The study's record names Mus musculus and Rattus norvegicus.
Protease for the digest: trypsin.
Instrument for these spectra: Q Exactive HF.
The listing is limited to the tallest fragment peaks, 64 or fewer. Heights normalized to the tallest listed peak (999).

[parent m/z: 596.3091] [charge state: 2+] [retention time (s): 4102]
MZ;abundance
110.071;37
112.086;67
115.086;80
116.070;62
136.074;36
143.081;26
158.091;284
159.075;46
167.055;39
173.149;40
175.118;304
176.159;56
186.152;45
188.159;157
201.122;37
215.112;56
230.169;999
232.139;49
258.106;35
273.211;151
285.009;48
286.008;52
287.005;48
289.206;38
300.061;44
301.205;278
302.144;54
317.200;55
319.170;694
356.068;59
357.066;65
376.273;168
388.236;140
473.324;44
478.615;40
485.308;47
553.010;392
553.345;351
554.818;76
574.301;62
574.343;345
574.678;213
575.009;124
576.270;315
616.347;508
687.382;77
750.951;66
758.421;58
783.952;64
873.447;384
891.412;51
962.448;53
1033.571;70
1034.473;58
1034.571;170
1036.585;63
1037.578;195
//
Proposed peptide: [TMT6plex]-ASLDAADSGR
Certainty: 0.99
Modified residues: a TMT 6/10/11-plex tag on the N-terminus | Elemental formula: C45[13C]4H83N14[15N]O19 | Matched intensity: 57% | Bond coverage: 8 of 9 | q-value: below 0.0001 | Residues whose order the peaks leave open: L3-D4
Annotated peaks:
mz,ion
112.086,immonium R-NH3
115.086,int(AA-CO)
143.081,int(AA)
158.091,y(1)-NH3
175.118,y(1)
201.122,int(SL)
215.112,y(2)-NH3
230.169,whole tag
232.139,y(2)
258.106,int(DAA)
273.211,a(1)
301.205,b(1)
302.144,y(3)-NH3
319.170,y(3)
388.236,b(2)
473.324,a(3)
576.270,y(6)
616.347,b(4)
687.382,b(5)
758.421,b(6)
873.447,b(7)
891.412,y(9)